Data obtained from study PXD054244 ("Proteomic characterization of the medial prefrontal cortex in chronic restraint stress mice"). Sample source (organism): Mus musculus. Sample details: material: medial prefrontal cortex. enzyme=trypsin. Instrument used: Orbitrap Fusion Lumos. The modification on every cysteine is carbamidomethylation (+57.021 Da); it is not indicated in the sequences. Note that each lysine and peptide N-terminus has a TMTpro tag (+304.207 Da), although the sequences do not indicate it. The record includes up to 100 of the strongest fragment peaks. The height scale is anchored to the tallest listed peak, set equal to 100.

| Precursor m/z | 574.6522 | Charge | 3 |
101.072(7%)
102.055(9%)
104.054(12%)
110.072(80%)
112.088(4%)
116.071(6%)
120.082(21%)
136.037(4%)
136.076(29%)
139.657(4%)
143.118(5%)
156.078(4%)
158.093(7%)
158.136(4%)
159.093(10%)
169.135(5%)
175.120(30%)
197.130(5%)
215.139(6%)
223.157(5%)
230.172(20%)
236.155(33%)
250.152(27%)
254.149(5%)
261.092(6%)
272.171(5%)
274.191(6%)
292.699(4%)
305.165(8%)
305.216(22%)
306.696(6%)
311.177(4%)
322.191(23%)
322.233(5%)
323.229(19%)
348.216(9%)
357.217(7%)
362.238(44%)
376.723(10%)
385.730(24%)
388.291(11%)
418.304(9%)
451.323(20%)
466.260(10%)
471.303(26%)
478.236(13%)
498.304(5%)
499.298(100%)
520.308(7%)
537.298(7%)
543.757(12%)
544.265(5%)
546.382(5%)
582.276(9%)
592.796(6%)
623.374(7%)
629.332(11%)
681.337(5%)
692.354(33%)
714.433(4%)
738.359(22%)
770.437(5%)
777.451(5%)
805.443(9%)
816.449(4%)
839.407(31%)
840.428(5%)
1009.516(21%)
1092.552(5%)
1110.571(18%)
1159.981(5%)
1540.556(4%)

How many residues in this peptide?
13 residues in total.

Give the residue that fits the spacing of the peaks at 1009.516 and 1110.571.
The gap amounts to 101.055; the matching residue is threonine (T) at residue mass 101.048.

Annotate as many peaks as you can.
m/z 102.06: immonium E
m/z 104.05: immonium M
m/z 110.07: immonium H
m/z 112.09: immonium R-NH3
m/z 120.08: immonium F
m/z 158.09: y1-NH3+
m/z 175.12: y1+
m/z 197.13: int. IT-H2O
m/z 215.14: int. IT
m/z 250.15: b2++
m/z 261.09: int. ME
m/z 305.17: y2-NH3+
m/z 305.22: cleaved tag
m/z 306.70: b3++
m/z 322.19: y2+
m/z 348.22: b4-H2O++
m/z 357.22: b4++
m/z 362.24: b1+
m/z 376.72: b5-H2O++
m/z 385.73: b5++
m/z 471.30: a2+
m/z 499.30: b2+
m/z 582.28: y4+
m/z 681.34: y5+
m/z 738.36: y6+
m/z 770.44: b5+
m/z 839.41: y7+
m/z 1009.52: y9+
m/z 1092.55: y10-H2O+
m/z 1110.57: y10+

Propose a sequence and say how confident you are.
GHITGLTGVMEFR, probability 0.99

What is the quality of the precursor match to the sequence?
The expected m/z is 574.6491, making the error +5.4 ppm.